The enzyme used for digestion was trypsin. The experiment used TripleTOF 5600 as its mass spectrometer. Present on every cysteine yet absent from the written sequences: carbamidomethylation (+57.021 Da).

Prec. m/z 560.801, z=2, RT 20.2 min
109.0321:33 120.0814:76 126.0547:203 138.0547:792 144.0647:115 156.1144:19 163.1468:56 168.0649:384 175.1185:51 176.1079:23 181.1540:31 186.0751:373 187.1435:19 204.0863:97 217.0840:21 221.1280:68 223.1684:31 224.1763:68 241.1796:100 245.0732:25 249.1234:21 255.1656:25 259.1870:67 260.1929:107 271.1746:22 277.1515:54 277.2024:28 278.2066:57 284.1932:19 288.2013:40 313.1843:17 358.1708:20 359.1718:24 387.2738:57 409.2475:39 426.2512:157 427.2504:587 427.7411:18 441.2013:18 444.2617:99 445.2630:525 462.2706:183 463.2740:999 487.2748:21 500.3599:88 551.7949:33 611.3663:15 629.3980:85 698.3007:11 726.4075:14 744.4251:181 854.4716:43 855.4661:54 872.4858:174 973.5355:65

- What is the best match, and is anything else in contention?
  FTQDEIVLR (secure)

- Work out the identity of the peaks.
    120.0814 F immonium
  175.1185 y1
  221.1280 a2
  249.1234 b2
  271.1746 y2-NH3
  288.2013 y2
  359.1718 b3-H2O
  387.2738 y3
  427.7411 y7-H2O²⁺
  487.2748 y8²⁺
  500.3599 y4
  551.7949 parent-H2O²⁺
  629.3980 y5
  726.4075 y6-H2O
  744.4251 y6
  854.4716 y7-H2O
  855.4661 y7-NH3
  872.4858 y7
  973.5355 y8